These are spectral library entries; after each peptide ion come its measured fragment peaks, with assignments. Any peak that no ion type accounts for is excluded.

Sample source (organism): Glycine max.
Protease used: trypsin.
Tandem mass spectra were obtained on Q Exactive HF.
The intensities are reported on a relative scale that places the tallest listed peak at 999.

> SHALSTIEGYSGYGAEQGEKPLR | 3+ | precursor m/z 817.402
1) 175.12   140 [y1]
2) 197.10   121 [a2]
3) 225.10   999 [b2]
4) 296.14   951 [b3]
5) 355.20   56 [internal EKP]
6) 385.25   446 [y3]
7) 409.22   227 [b4]
8) 513.35   270 [y4]
9) 579.29   150 [b6-18]
10) 597.30   100 [b6]
11) 692.38   147 [b7-18]
12) 699.41   281 [y6]
13) 710.38   88 [b7]
14) 806.40   122 [y15(2+)]
15) 827.47   315 [y7]
16) 839.43   107 [b8]
17) 896.45   126 [b9]
18) 956.52   275 [y8]
19) 1027.55   156 [y9]
20) 1084.58   472 [y10]
21) 1146.55   44 [b11]
22) 1185.56   55 [b12-18]
23) 1203.56   94 [b12]
24) 1247.64   79 [y11]
25) 1304.65   225 [y12]
26) 1391.69   238 [y13]
27) 1611.78   149 [y15]
28) 1740.81   147 [y16]
Assignment confidence: firm